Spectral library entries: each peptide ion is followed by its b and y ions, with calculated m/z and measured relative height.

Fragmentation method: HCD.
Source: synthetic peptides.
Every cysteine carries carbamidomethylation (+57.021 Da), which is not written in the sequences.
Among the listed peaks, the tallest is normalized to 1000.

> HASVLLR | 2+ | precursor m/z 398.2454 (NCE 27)
175.119 170 = y1
209.103 660 = b2
288.203 20 = y2
296.135 30 = b3
395.204 30 = b4
401.287 40 = y3
500.355 80 = y4
508.288 60 = b5
587.388 980 = y5
621.372 30 = b6
658.425 1000 = y6

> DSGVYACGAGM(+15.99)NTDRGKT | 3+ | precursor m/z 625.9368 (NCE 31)
120.066 20 = y1
203.066 140 = b2
248.160 10 = y2
260.088 330 = b3
305.182 30 = y3
359.156 230 = b4
461.283 90 = y4
469.722 10 = y8(2+)
498.232 40 = y9(2+)
522.219 30 = b5
533.751 40 = y10(2+)
562.262 140 = y11(2+)
576.310 30 = y5
593.257 20 = b6
642.277 440 = y12(2+)
677.358 40 = y6
677.796 540 = y13(2+)
759.327 1000 = y14(2+)
791.401 60 = y7
808.861 60 = y15(2+)
837.372 190 = y16(2+)
938.436 10 = y8
995.457 90 = y9
1066.495 30 = y10
1123.516 90 = y11
1283.547 30 = y12

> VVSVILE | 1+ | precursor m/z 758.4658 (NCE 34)
148.060 60 = y1
199.144 680 = b2
261.145 420 = y2
286.176 1000 = b3
374.229 120 = y3
385.245 780 = b4
498.329 340 = b5
611.413 20 = b6

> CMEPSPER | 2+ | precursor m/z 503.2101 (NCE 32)
175.119 50 = y1
292.078 260 = b2
293.153 50 = y5(2+)
401.214 70 = y3
421.121 180 = b3
488.246 60 = y4
585.299 1000 = y5
714.342 340 = y6
845.382 60 = y7

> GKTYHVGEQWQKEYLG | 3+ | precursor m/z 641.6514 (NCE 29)
186.124 492 = b2
189.123 461 = y2
287.171 46 = b3
294.150 154 = b5(2+)
343.685 62 = b6(2+)
352.187 46 = y3
372.195 62 = b7(2+)
436.717 138 = b8(2+)
450.235 92 = b4
462.235 77 = y7(2+)
500.746 261 = b9(2+)
526.264 62 = y8(2+)
587.294 385 = b5
593.786 231 = b10(2+)
609.324 323 = y5
657.815 277 = b11(2+)
686.362 277 = b6
721.862 138 = b12(2+)
737.383 277 = y6
786.384 584 = b13(2+)
818.891 77 = y13(2+)
867.915 1000 = b14(2+)
869.415 200 = y14(2+)
872.426 185 = b8
923.462 169 = y7
924.457 154 = b15(2+)
1000.485 292 = b9
1186.564 77 = b10
1237.585 77 = y10
1314.623 77 = b11

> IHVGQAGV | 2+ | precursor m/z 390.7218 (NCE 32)
118.086 690 = y1
175.108 660 = y2
246.145 50 = y3
251.150 1000 = b2
268.153 110 = b5(2+)
303.672 30 = b6(2+)
350.219 520 = b3
407.240 180 = b4
535.299 720 = b5
606.336 180 = b6
663.357 210 = b7

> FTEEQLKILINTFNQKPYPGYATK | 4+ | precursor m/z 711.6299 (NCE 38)
147.113 200 = y1
248.160 200 = y2
249.123 240 = b2
319.198 140 = y3
482.261 70 = y4
507.209 50 = b4
512.777 20 = y9(2+)
539.282 70 = y5
635.267 50 = b5
636.335 1000 = y6
707.362 40 = y12(2+)
748.351 70 = b6
757.886 20 = y13(2+)
799.398 110 = y7
814.907 60 = y14(2+)
842.441 80 = b21(3+)
871.449 40 = y15(2+)
876.446 20 = b7
896.451 690 = y8
927.991 30 = y16(2+)
984.533 20 = y17(2+)
989.530 100 = b8
1024.546 140 = y9
1048.581 30 = y18(2+)
1102.614 40 = b9
1266.648 70 = y11
1413.716 40 = y12

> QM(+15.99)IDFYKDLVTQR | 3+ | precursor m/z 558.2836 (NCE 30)
175.119 200 = y1
252.150 20 = y4(2+)
276.101 70 = b2
303.178 100 = y2
389.185 30 = b3
404.225 870 = y3
430.253 290 = y7(2+)
503.294 750 = y4
504.212 40 = b4
511.785 190 = y8(2+)
585.319 420 = y9(2+)
616.378 490 = y5
642.833 660 = y10(2+)
699.375 740 = y11(2+)
731.405 1000 = y6
772.893 70 = y12(2+)
814.344 30 = b6
859.500 290 = y7
1022.563 60 = y8
1169.631 20 = y9

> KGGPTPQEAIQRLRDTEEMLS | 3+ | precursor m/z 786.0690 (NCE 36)
106.050 109 = y1
186.124 127 = b2
219.134 236 = y2
243.145 91 = b3
441.246 73 = b5
781.404 145 = y13(2+)
795.400 36 = b8
824.450 127 = b15(2+)
845.925 55 = y14(2+)
866.437 36 = b9
909.954 36 = y15(2+)
939.495 36 = b17(2+)
958.481 527 = y16(2+)
1004.016 91 = b18(2+)
1009.005 55 = y17(2+)
1057.531 218 = y18(2+)
1069.537 73 = b19(2+)
1086.042 309 = y19(2+)
1093.519 55 = y9
1114.552 1000 = y20(2+)

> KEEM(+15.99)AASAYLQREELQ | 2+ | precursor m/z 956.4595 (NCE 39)
147.076 885 = y1
258.145 327 = b2
260.160 135 = y2
387.187 212 = b3
605.260 77 = b5
674.347 365 = y5
676.297 77 = b6
802.405 385 = y6
915.489 462 = y7
1078.553 500 = y8
1149.590 558 = y9
1236.622 1000 = y10
1307.659 577 = y11
1378.696 462 = y12

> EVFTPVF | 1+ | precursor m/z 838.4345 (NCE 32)
166.086 30 = y1
229.118 380 = b2
265.155 210 = y2
362.207 1000 = y3
376.187 280 = b3
463.255 150 = y4
477.234 90 = b4
574.287 30 = b5

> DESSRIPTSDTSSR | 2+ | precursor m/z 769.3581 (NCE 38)
175.119 290 = y1
245.077 230 = b2
262.151 50 = y2
332.109 120 = b3
349.183 40 = y3
419.141 10 = b4
425.699 50 = y8(2+)
450.231 920 = y4
560.291 30 = y10(2+)
565.258 50 = y5
575.242 310 = b5
603.807 40 = y11(2+)
647.323 360 = y12(2+)
652.290 50 = y6
688.326 140 = b6
711.845 750 = y13(2+)
753.337 80 = y7
850.390 1000 = y8
886.427 40 = b8
963.474 230 = y9
973.458 160 = b9
1088.485 520 = b10
1189.533 70 = b11
1363.597 40 = b13

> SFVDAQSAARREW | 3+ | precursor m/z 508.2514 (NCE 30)
235.108 190 = b2
334.176 10 = b3
502.257 70 = y8(2+)
537.776 300 = y9(2+)
595.289 570 = y10(2+)
644.823 1000 = y11(2+)
718.357 30 = y12(2+)